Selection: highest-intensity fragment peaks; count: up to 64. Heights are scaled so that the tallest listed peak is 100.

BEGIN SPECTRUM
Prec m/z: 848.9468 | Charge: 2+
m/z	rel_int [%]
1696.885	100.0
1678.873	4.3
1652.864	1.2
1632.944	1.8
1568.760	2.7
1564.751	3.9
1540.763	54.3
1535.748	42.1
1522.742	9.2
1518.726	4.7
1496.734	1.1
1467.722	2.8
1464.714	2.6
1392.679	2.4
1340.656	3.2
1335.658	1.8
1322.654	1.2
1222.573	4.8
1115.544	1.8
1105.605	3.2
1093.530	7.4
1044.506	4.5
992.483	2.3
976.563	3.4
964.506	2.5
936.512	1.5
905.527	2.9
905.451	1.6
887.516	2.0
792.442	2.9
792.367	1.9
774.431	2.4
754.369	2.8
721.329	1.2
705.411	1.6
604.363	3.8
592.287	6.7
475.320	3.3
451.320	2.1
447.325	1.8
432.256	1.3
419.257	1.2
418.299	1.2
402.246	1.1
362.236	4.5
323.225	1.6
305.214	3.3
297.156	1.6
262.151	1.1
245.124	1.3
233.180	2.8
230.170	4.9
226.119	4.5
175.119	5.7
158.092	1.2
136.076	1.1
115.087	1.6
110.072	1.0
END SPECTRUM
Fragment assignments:
ion	m/z
y1+ +R	175.12
y2+ +S	262.15
y4+ +GL	432.26
y5+ +C[+57.0215]	592.29
y6+ +E	721.33
y7+ +A	792.37
y8+ +L	905.45
y9+ +S	992.48
y10+ +T	1093.53
y11+ +E	1222.57
y12+ +I	1335.66
b1+ +[+304.2071]-G	362.24
b2+ +I	475.32
b3+ +E	604.36
b4+ +T	705.41
b5+ +S	792.44
b6+ +L	905.53
b7+ +A	976.56
b8+ +E	1105.61
b10+ +C[+57.0215]G	1322.65
y1-NH3+	158.09
y2-NH3+	245.12
b5-H2O+	774.43
b6-H2O+	887.52
a2+	447.33
precursor+	1696.89
whole tag	305.21
Candidate: [+304.2071]-GIETSLAEC[+57.0215]GLSR
Match confidence: 99%
Other candidates: none
PTMs: a TMTpro tag on the N-terminus and carbamidomethylation on C9; Theoretical neutral mass: 1695.8786 Da; Explained intensity: 50%; Cleavages seen: 12 of 12; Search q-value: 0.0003; Protein: Complement factor I-like (LOC103056264, A0A9F2R709); Residues: 183-195; Residues the ladder does not order: none

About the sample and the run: The sample was obtained from Python bivittatus. The sample: material: heart ventricle tissue; mixed: pooled feeding timepoints (TMT multiplex). The enzyme used for digestion was trypsin. Spectra from Q Exactive HF-X. Note that fragments of known charge are reported as if singly charged.